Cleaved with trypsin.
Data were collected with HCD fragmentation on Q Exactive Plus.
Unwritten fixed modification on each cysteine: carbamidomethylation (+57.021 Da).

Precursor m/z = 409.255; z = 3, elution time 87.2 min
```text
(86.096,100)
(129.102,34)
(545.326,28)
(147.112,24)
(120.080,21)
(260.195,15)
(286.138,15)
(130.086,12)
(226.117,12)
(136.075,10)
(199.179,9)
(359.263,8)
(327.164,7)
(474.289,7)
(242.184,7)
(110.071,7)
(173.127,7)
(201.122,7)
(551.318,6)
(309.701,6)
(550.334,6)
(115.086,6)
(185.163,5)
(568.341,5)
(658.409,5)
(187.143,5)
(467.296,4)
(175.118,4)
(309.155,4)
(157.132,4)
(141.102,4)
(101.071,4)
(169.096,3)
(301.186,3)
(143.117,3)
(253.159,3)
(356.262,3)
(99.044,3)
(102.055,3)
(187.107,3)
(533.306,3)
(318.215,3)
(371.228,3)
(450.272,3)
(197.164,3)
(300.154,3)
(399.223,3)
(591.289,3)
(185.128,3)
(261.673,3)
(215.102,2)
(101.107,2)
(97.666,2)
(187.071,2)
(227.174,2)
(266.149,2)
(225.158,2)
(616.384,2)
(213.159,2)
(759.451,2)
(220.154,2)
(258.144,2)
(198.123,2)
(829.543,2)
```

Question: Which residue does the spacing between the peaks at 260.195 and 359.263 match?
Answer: Taking the difference yields 99.068, in agreement with valine (V), residue mass 99.068.

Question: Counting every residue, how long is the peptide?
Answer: Peptide length = 11 residues.

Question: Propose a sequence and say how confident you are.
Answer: KLPQTIADVLK
Estimated probability: 99%
Competing matches: -

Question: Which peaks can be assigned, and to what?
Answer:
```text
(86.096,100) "immonium L/I"
(129.102,34) "y1-H2O+"
(545.326,28) "y5+"
(147.112,24) "y1+"
(120.080,21) "n/a"
(260.195,15) "y2+"
(286.138,15) "internal ADV"
(130.086,12) "y1-NH3+"
(226.117,12) "internal PQ"
(136.075,10) "n/a"
(199.179,9) "n/a"
(359.263,8) "y3+"
(327.164,7) "internal PQT"
(474.289,7) "y4+"
(242.184,7) "b2+"
(110.071,7) "n/a"
(173.127,7) "n/a"
(201.122,7) "n/a"
(551.318,6) "b5-NH3+"
(309.701,6) "n/a"
(550.334,6) "b5-H2O+"
(115.086,6) "n/a"
(185.163,5) "internal VL-CO"
(568.341,5) "b5+"
(658.409,5) "y6+"
(187.143,5) "n/a"
(467.296,4) "b4+"
(175.118,4) "n/a"
(309.155,4) "internal PQT-H2O"
(157.132,4) "internal IA-CO"
(141.102,4) "n/a"
(101.071,4) "immonium Q"
(169.096,3) "n/a"
(301.186,3) "n/a"
(143.117,3) "n/a"
(253.159,3) "n/a"
(356.262,3) "n/a"
(99.044,3) "n/a"
(102.055,3) "n/a"
(187.107,3) "internal DV-CO"
(533.306,3) "n/a"
(318.215,3) "n/a"
(371.228,3) "y7-H2O++"
(450.272,3) "b4-NH3+"
(197.164,3) "n/a"
(300.154,3) "internal IAD"
(399.223,3) "internal IADV"
(591.289,3) "n/a"
(185.128,3) "internal IA"
(261.673,3) "n/a"
(215.102,2) "internal DV"
(101.107,2) "a1+"
(97.666,2) "n/a"
(187.071,2) "internal AD"
(227.174,2) "n/a"
(266.149,2) "n/a"
(225.158,2) "b2-NH3+"
(616.384,2) "n/a"
(213.159,2) "internal VL"
(759.451,2) "y7+"
(220.154,2) "n/a"
(258.144,2) "n/a"
(198.123,2) "internal PQ-CO"
(829.543,2) "n/a"
```

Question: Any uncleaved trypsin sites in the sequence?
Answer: 1, located after K1.